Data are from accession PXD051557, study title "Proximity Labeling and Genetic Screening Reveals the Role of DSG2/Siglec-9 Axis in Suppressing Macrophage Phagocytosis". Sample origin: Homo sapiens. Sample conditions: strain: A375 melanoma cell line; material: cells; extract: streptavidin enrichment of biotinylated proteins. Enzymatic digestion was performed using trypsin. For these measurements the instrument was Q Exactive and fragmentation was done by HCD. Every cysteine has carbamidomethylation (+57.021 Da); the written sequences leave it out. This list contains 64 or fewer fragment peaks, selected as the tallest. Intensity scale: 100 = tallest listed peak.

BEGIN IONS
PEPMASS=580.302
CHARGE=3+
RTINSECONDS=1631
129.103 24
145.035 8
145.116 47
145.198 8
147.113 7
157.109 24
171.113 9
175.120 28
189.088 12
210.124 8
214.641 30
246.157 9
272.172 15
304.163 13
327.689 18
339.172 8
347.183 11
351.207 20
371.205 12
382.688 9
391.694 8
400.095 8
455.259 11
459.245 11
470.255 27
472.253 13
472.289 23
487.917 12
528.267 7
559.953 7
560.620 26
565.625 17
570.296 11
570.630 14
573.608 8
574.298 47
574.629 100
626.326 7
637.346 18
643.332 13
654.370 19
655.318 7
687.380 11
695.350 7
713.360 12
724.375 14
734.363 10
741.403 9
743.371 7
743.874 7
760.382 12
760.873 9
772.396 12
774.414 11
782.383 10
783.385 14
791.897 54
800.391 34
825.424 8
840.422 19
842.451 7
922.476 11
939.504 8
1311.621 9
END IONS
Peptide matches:
* RPAEATSSPTSPERPR | 99%
Calculated mass: 1737.8758 Da
Intensity explained: 60%
Backbone bonds with an ion: 12 of 15
Source protein: Multiple myeloma tumor-associated protein 2 (MMTAG2, Q9BU76)
Protein positions: 210-225
Order not shown by the fragments: A3-E4, A5-T6, P12-E13
Peak labels: 175.120 = y1; 272.172 = y2; 214.641 = y3^2; 654.370 = y5; 327.689 = y5^2; 741.403 = y6; 371.205 = y6^2; 842.451 = y7; 939.504 = y8; 470.255 = y8^2; 643.332 = y12^2; 743.371 = y14^2; 791.897 = y15^2; 528.267 = y15^3; 626.326 = b6; 713.360 = b7; 800.391 = b8; 1311.621 = b13; 734.363 = b14^2; 157.109 = y1-H2O; 637.346 = y5-NH3; 724.375 = y6-NH3; 825.424 = y7-NH3; 922.476 = y8-NH3; 783.385 = y15-NH3^2; 695.350 = b7-H2O; 782.383 = b8-H2O; 391.694 = b8-H2O^2; 772.396 = a8; 574.298 = parent-H2O^3; 574.629 = parent-NH3^3; 189.088 = TS internal; 743.874 = y14^2+i